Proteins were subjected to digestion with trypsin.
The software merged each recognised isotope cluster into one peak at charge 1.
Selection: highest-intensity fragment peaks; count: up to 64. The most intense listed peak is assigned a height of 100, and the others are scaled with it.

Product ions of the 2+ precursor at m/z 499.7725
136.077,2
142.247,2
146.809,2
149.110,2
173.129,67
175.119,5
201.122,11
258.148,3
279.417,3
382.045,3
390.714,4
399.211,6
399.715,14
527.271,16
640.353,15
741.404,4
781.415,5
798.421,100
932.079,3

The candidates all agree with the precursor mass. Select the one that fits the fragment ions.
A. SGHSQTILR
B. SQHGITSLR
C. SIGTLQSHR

Answer: C

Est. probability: 0.99
Identified fragments: a2 (173.129), y1 (175.119), b2 (201.122), b3 (258.148), y7-H2O^2+ (390.714), y3 (399.211), y7^2+ (399.715), y4 (527.271), y5 (640.353), y6 (741.404), y7 (798.421)